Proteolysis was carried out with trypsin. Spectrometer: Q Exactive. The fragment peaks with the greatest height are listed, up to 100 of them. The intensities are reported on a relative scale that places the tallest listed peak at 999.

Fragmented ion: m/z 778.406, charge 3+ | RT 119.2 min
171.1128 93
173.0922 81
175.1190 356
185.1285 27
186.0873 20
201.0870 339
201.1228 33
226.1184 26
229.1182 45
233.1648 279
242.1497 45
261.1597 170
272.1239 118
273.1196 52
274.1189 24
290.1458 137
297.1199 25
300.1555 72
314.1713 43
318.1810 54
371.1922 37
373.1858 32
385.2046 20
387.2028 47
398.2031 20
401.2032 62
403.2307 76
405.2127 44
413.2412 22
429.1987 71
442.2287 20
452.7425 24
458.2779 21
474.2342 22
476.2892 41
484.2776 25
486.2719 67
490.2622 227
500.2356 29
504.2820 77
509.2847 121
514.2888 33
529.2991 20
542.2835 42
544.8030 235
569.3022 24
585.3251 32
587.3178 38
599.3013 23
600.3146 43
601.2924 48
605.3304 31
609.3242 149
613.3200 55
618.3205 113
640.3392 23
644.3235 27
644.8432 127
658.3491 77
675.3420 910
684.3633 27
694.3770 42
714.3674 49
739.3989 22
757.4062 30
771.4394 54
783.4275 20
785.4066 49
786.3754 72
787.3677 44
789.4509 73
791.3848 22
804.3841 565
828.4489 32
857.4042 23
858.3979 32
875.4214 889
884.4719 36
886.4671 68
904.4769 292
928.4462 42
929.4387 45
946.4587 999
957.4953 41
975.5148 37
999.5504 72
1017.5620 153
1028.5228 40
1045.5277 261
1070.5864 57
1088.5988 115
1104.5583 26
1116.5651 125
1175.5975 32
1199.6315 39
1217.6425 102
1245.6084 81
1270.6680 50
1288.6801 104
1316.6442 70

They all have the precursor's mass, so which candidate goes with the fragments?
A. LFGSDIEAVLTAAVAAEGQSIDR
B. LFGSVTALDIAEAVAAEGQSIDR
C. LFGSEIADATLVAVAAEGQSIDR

Candidate B, LFGSVTALDIAEAVAAEGQSIDR.

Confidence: confident
Interpreted peaks: 175.1190: y1 | 290.1458: y2 | 403.2307: y3 | 490.2622: y4 | 618.3205: y5 | 675.3420: y6 | 804.3841: y7 | 875.4214: y8 | 946.4587: y9 | 1045.5277: y10 | 1116.5651: y11 | 1245.6084: y12 | 1316.6442: y13 | 261.1597: b2 | 318.1810: b3 | 405.2127: b4 | 504.2820: b5 | 605.3304: b6 | 789.4509: b8 | 904.4769: b9 | 1017.5620: b10 | 1088.5988: b11 | 1217.6425: b12 | 1288.6801: b13 | 273.1196: y2-NH3 | 600.3146: y5-H2O | 601.2924: y5-NH3 | 786.3754: y7-H2O | 857.4042: y8-H2O | 858.3979: y8-NH3 | 928.4462: y9-H2O | 929.4387: y9-NH3 | 1028.5228: y21-NH3++ | 387.2028: b4-H2O | 486.2719: b5-H2O | 587.3178: b6-H2O | 771.4394: b8-H2O | 886.4671: b9-H2O | 999.5504: b10-H2O | 1070.5864: b11-H2O | 1199.6315: b12-H2O | 1270.6680: b13-H2O | 233.1648: a2 | 476.2892: a5 | 171.1128: AV internal | 173.0922: TA internal | 185.1285: AL internal | 186.0873: GQ internal | 201.0870: AE internal | 201.1228: VT internal | 229.1182: LD internal | 242.1497: AVA internal | 272.1239: AEA internal | 300.1555: ALD internal | 314.1713: IAE internal | 371.1922: AEAV internal | 401.2032: TALD internal | 413.2412: ALDI internal | 429.1987: DIAE internal